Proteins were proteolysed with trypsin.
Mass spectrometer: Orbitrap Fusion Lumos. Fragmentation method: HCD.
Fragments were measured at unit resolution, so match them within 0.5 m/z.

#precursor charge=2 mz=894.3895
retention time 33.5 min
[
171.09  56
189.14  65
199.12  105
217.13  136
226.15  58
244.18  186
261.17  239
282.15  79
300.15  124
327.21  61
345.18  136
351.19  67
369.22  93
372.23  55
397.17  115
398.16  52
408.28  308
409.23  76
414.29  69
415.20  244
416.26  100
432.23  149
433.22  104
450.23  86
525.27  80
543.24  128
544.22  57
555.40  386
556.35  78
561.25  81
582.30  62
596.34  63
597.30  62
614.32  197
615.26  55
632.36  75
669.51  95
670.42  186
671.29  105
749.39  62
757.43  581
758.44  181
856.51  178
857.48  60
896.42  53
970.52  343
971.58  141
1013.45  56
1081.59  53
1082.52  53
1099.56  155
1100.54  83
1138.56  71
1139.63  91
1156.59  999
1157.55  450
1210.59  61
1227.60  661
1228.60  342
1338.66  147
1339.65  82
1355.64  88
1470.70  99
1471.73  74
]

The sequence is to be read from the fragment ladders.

In neutral form, the 2+ precursor at m/z 894.3895 has a mass of 1786.764 Da.

For the y series, read from the C-terminus and start from water plus a proton (19.018):
y2 261.17: +242.15 = tentatively E + L/I, or K/Q + N, order unknown
y3 408.28: +147.11 = F
y4 555.40: +147.12 = F
y5 670.42: +115.02 = D
y6 757.43: +87.01 = S
y7 856.51: +99.08 = V
y8 970.52: +114.01 = N
y9 1099.56: +129.04 = E
y10 1156.59: +57.03 = G
y11 1227.60: +71.01 = A
y12 1355.64: +128.04 = K/Q
y13 1470.70: +115.06 = D
Whole peptide (MH+) minus the last y ion: 317.07 = tentatively M + W, order unknown

With a proton (1.007) as the starting point, the b ladder from the N-terminus reads:
b2 217.13: +216.12 = tentatively D + T, or E + S, order unknown
b4 433.22: +216.09 = tentatively D + T, or E + S, order unknown
b5 561.25: +128.03 = K/Q
b6 632.36: +71.11 = A

Given the precursor mass, the b ion at 217.13 and the y ion at 1470.70 break bonds that are 100.95 apart: T

Reading, N- to C-terminus: (216.12 Da)TD(K/Q)AGENVSDFF(242.15 Da) (unresolved stretches are given as masses).

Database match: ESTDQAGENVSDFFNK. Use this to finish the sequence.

The gap of 216.12 is ES, calculated 216.075.
The gap of 242.15 is NK, calculated 242.138.
Calculated mass 1786.765 Da; observed 1786.764 Da.

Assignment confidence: 99%
Identified fragments: y10 1156.59, y11 1227.60, y6 757.43, y10 isotope 1157.55, y4 555.40, y8 970.52, y11 isotope 1228.60, y3 408.28, b4-H2O 415.20, y2 261.17, b6-H2O 614.32, y5 670.42, y2-NH3 244.18, y6 isotope 758.44, y7 856.51, y9 1099.56, y12-NH3 1338.66, y8 isotope 971.58, b2 217.13, b5-H2O 543.24, b3-H2O 300.15, b2-H2O 199.12, b4 433.22, y13 1470.70, y12-H2O++ 669.51, y10-NH3 1139.63, y12 1355.64, y12-NH3 isotope 1339.65, b5 561.25, y4 isotope 556.35, y3 isotope 409.23, b6 632.36, y13 isotope 1471.73, y10-H2O 1138.56, a2 189.14, y11-NH3 1210.59, y7 isotope 857.48, b10-H2O 1013.45, y9-NH3 1082.52, y9-H2O 1081.59